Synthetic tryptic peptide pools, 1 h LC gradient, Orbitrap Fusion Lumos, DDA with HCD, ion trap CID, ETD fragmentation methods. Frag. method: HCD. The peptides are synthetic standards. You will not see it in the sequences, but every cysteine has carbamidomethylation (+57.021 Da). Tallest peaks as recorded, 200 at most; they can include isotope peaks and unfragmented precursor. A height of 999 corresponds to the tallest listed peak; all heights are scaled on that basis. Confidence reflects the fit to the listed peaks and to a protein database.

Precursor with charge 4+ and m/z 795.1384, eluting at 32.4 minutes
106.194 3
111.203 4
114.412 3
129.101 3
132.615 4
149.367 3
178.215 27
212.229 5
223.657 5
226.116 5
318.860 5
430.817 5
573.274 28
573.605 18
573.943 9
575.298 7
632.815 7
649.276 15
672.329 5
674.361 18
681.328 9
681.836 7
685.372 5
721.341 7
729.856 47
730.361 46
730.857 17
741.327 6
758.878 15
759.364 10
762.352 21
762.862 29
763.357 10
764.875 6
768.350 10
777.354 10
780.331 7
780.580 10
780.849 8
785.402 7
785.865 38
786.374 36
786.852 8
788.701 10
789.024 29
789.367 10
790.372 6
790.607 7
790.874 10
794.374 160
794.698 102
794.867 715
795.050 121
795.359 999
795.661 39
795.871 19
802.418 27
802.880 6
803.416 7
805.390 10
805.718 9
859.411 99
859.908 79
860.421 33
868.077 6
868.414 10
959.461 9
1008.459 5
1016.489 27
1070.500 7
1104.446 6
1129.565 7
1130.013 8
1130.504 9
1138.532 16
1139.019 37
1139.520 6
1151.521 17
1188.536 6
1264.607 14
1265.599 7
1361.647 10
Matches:
#1 LAQHLVQKLSPENDNDDDEDVQVEVAEK [90%]
Elemental formula: C133H213N37O53; Precursor error: +4.3 ppm; Precursor neutral mass: 3176.524 Da; Order taken from the database: L1-D14, N15-D17, E24-K28
Fragment annotation:
b(20)^2	1139.019
y(10)^2	573.274
y(7)	802.418
y(9)	1016.489
y(6)	674.361
precursor-NH3^4	790.874
b(17)^2	959.461
b(20)-H2O^2+i	1130.504
b(20)-H2O^2	1130.013
precursor-H2O^4	790.607
y(5)	575.298
b(19)^3	721.341
y(7)+i	803.416
y(7)-NH3	785.402
b(20)^2+i	1139.520
y(14)^2	802.880
b(21)^2	1188.536
b(18)-NH3^2	1008.459
y(1)-H2O	129.101